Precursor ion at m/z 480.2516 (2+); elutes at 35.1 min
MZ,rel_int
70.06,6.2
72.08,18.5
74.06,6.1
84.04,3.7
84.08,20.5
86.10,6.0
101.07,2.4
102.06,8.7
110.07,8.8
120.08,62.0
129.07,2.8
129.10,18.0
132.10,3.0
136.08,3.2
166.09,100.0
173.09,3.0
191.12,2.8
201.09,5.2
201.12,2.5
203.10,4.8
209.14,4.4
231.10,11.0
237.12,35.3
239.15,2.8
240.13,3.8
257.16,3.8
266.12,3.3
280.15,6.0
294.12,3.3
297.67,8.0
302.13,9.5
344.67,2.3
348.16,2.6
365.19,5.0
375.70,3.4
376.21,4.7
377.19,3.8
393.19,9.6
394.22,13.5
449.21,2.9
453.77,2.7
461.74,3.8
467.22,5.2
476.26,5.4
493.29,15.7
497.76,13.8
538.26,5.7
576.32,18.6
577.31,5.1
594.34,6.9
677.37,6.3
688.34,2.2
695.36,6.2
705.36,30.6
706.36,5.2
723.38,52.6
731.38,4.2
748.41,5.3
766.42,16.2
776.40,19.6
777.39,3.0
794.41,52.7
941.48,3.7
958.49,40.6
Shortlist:
1. KQHVTEAF | confident, 99%
PTMs: none
Elemental formula: C43H66N12O13
Mass error: +1.5 ppm
Intensity explained: 78%
Source protein: D-3-phosphoglycerate dehydrogenase (PHGDH, O43175)
Position in protein: 522-529
Taxon: Homo sapiens
Annotation: 166.09 y1 | 120.08 imm F | 794.41 b7 | 723.38 b6 | 237.12 y2 | 705.36 b6-H2O | 84.08 imm K-NH3 | 776.40 b7-H2O | 576.32 b5-H2O | 72.08 imm V | 766.42 a7 | 493.29 b4 | 394.22 b3 | 231.10 int(TE) | 302.13 int(TEA) | 110.07 imm H | 102.06 imm E | 297.67 b5^2+ | 594.34 b5 | 74.06 imm T | 476.26 b4-NH3 | 706.36 b6-NH3 | 201.09 int(EA) | 467.22 int(HVTE) | 577.31 b5-NH3 | 365.19 int(QHV) | 203.10 int(TE-CO) | 376.21 b3-H2O | 377.19 b3-NH3 | 257.16 b2 | 240.13 b2-NH3 | 84.04 imm E-H2O | 266.12 int(QH) | 777.39 b7-NH3 | 173.09 int(EA-CO) | 449.21 y4-H2O | 239.15 b2-H2O | 348.16 y3-H2O | 201.12 int(VT) | 101.07 imm Q

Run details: In terms of species, the sample is from Homo sapiens. Sample details: extract: MHC class I immunoprecipitated peptides. A protease was not used on the sample before the peptides were measured. Measurements were performed with orbitrap as the instrument.